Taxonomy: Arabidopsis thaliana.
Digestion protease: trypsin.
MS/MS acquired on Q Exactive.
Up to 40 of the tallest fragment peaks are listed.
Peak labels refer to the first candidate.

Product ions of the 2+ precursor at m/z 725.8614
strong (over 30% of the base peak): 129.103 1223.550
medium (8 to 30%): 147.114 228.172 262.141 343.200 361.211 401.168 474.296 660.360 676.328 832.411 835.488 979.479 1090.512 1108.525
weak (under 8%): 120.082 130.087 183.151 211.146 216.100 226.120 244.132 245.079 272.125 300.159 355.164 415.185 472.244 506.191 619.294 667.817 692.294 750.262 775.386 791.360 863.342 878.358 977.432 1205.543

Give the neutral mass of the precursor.
Evaluating 2 × (m/z − 1.00728) gives 1449.708 Da.

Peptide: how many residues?
It has 13 residues.

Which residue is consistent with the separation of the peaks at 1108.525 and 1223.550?
Spacing 115.025 -> aspartate (D), residue mass 115.027.

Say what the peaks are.
147.114 (y1); 262.141 (y2); 361.211 (y3); 474.296 (y4); 660.360 (y6); 775.386 (y7); 832.411 (y8); 979.479 (y9); 1108.525 (y10); 1223.550 (y11); 228.172 (b2); 343.200 (b3); 472.244 (b4); 676.328 (b6); 791.360 (b7); 977.432 (b9); 1090.512 (b10); 129.103 (y1-H2O); 130.087 (y1-NH3); 244.132 (y2-H2O); 1205.543 (y11-H2O); 667.817 (y12-NH3²⁺); 211.146 (b2-NH3); 245.079 (int. DE); 300.159 (int. GEL); 415.185 (int. DGEL); 120.082 (imm F)

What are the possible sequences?
  VKDEFGDGELVDK 0.99

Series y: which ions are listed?
y1, y2, y3, y4, y6, y7, y8, y9, y10 and y11.

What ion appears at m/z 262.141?
m/z 262.141 is identified as y2, representing the last 2 residues (DK), charge 1+.